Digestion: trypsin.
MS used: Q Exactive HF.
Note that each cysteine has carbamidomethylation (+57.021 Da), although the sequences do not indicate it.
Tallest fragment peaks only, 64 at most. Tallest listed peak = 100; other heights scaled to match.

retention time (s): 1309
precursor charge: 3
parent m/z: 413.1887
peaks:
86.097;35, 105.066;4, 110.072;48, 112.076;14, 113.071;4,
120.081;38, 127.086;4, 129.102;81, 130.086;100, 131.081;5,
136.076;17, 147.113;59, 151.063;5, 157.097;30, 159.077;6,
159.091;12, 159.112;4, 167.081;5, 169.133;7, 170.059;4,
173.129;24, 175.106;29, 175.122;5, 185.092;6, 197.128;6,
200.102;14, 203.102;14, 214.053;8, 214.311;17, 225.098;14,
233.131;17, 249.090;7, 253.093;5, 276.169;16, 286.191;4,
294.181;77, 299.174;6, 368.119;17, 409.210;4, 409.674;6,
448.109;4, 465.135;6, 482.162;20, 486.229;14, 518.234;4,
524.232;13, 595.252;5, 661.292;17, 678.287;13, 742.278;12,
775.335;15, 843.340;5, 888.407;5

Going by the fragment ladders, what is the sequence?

The precursor ion at m/z 413.1887 carries charge 3+, so its neutral mass is 1236.544 Da.

y ladder from the C-terminus, baseline water + proton = 19.018:
y1 147.113: +128.095 = K
y2 294.181: +147.068 = F
y3 409.210: +115.029 = D
y4 524.232: +115.022 = D
y5 661.292: +137.060 = H
y6 775.335: +114.043 = N
y7 888.407: +113.072 = L/I
Step from the final y ion to the whole peptide (MH+): 349.14 = maybe W + Y; order not shown

Combined: [gap 349.14]LNHDDFK. These steps give only the mass of each gap. Read L as L or I.

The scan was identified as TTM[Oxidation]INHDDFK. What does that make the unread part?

349.14: TTM[Oxidation], 349.131 by calculation
Total: 1236.544 Da calculated, 1236.544 Da from the precursor.

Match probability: 0.99
Peaks accounted for:
- 86.097: imm L/I
- 110.072: imm H
- 120.081: imm F
- 129.102: y1-H2O
- 130.086: y1-NH3
- 147.113: y1
- 175.106: a2
- 185.092: b2-H2O
- 203.102: b2
- 225.098: int HD-CO
- 249.090: int TM[Oxidation]
- 253.093: int HD
- 276.169: y2-H2O
- 294.181: y2
- 368.119: int HDD
- 409.210: y3
- 482.162: int NHDD
- 486.229: y8-CH4SO²⁺
- 518.234: y8²⁺
- 524.232: y4
- 661.292: y5
- 775.335: y6
- 888.407: y7